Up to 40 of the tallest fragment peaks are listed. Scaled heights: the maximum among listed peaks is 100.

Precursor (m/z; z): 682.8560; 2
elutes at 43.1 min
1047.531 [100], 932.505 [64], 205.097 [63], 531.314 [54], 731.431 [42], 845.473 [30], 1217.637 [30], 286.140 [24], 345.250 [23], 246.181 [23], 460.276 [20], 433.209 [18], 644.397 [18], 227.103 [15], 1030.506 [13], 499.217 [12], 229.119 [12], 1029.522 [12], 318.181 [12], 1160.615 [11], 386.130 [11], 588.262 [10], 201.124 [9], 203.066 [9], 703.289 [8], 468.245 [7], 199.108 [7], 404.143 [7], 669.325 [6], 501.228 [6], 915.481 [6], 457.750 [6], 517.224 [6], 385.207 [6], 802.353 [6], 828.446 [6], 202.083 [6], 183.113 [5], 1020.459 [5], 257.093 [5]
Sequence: FGLDSNSIADVVK
Certainty: 0.99
Modified residues: none | Chemical formula: C60H97N15O21 | Precursor mass error: -0.7 ppm | Share of listed intensity explained: 87% | Cleavages seen: 11 of 12 | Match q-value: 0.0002 | Source protein: Citrate transporter (CT0294, Q8KFM8) | Position in protein: 386-398 | Precursor neutral mass: 1363.697 Da
Peak identities:
m/z 246.181: y2 +VK
m/z 345.250: y3 +V
m/z 460.276: y4 +D
m/z 531.314: y5 +A
m/z 644.397: y6 +I
m/z 731.431: y7 +S
m/z 845.473: y8 +N
m/z 932.505: y9 +S
m/z 1047.531: y10 +D
m/z 1160.615: y11 +L
m/z 1217.637: y12 +G
m/z 205.097: b2 +FG
m/z 318.181: b3 +L
m/z 433.209: b4 +D
m/z 1020.459: b10
m/z 828.446: y8-NH3
m/z 915.481: y9-NH3
m/z 457.750: y9-H2O^2
m/z 1029.522: y10-H2O
m/z 1030.506: y10-NH3
m/z 183.113: internal SI-H2O
m/z 201.124: internal SI
m/z 202.083: internal SN
m/z 203.066: internal DS
m/z 229.119: internal LD
m/z 286.140: internal GLD
m/z 385.207: internal ADVV
m/z 404.143: internal DSNS

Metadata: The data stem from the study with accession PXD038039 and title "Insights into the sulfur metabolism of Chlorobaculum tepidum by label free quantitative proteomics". Organism of origin: Chlorobaculum tepidum TLS. Sample details: material: extracellular sulfur globules; time: 20 hours post incubation. The sample was digested using trypsin. Fragmentation method: HCD.